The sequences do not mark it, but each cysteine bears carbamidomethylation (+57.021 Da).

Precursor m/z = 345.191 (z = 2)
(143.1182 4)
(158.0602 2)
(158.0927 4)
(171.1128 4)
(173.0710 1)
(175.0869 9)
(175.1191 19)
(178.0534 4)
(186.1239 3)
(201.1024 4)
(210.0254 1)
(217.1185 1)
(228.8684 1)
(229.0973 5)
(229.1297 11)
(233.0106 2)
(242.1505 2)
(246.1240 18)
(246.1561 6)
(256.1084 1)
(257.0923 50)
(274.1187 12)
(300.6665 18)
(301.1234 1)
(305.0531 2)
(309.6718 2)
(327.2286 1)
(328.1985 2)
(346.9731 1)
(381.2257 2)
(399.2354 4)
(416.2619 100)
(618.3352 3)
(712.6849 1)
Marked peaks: 175.1191 [y1+]; 246.1561 [y2+]; 416.2619 [y4+]; 274.1187 [b3+]; 158.0927 [y1-NH3+]; 229.1297 [y2-NH3+]; 399.2354 [y4-NH3+]; 256.1084 [b3-H2O+]; 175.0869 [a2+]; 246.1240 [a3+]; 143.1182 [internal AV-CO]; 171.1128 [internal AV]; 242.1505 [internal AAV]
Ranked matches:
- MAAVAAR	uncertain
Observed mass: 688.367 Da

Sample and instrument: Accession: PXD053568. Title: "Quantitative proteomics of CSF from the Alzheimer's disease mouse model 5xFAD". The sample under study is from Mus musculus. Experimental condition: material: cerebrospinal fluid. Proteins were digested with trypsin. Fragment spectra were generated by HCD and measured on Q Exactive HF.